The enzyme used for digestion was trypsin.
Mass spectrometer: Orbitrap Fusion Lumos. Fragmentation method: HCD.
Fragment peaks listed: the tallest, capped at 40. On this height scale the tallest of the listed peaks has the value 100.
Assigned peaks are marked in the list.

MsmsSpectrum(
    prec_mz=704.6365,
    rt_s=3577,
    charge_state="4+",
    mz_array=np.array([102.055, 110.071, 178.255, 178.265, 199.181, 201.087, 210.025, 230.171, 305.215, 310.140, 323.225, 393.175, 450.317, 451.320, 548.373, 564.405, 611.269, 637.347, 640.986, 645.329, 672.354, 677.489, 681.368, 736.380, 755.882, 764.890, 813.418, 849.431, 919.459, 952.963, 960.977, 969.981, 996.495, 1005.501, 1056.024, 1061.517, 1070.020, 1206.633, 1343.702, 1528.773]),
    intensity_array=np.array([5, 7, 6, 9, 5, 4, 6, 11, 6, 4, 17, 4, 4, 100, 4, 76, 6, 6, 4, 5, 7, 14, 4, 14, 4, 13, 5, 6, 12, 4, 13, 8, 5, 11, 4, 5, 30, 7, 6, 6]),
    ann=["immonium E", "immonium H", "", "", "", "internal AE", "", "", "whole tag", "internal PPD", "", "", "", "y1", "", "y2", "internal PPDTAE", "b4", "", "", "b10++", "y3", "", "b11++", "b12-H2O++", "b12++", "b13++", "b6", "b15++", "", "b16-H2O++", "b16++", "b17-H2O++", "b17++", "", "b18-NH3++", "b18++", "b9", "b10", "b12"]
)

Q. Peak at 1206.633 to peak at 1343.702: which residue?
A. The observed gap, 137.069, agrees with the residue mass of histidine (H), 137.059.

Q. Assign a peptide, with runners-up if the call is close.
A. (tmtpro)-GSTSPDLLMHQGPPDTAEIIK(tmtpro)
Posterior probability: 0.99

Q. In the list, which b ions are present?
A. b4, b6, b9, b10, b11, b12, b13, b15, b16, b17 and b18.

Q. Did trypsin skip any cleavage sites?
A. There are none.

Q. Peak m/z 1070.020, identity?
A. m/z: 1070.020 | Ion: b18++ | Description: the first 18 residues (GSTSPDLLMHQGPPDTAE), charge 2+

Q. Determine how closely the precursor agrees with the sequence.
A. Calculation gives m/z 704.6343, hence an error of +3.1 ppm.